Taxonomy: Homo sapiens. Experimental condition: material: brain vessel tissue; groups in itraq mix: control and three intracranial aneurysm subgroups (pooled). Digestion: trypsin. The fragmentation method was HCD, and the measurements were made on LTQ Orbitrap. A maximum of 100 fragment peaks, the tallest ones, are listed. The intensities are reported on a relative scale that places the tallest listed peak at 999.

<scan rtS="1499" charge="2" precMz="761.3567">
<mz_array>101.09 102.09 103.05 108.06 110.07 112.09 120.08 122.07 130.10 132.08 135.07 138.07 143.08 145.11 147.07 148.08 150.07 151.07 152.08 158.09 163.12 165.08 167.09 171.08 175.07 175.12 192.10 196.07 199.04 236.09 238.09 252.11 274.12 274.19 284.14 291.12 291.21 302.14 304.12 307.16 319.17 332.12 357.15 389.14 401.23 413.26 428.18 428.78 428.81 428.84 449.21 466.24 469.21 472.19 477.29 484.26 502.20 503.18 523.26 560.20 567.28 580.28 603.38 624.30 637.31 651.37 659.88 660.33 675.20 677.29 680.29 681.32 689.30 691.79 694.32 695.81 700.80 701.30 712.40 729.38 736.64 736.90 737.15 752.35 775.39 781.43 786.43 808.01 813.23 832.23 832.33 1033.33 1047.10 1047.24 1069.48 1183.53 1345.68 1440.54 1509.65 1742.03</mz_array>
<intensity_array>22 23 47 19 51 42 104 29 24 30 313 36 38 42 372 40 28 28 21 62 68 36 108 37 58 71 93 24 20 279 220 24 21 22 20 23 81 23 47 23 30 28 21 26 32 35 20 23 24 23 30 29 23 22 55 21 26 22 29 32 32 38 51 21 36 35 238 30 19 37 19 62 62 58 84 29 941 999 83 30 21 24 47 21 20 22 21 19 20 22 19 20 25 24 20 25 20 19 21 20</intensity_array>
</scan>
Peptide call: [iTRAQ4plex]-H[Carbamidomethyl]GGGGGGFGGGGFGSR, 35%
Matched peaks: imm(F) (120.08), y8 (694.32), y1 (175.12), y1-NH3 (158.09), b7 (681.32), imm(H) (110.07), imm(R-NH3) (112.09), whole tag (145.11), y6 (580.28), y8-NH3 (677.29), y7 (637.31), b5 (567.28), y4-NH3 (449.21), y3 (319.17), y5 (523.26), y4 (466.24), y15 (1183.53), y11-H2O++ (469.21), y3-NH3 (302.14), parent-H2O++ (752.35), b6 (624.30), y13 (1069.48)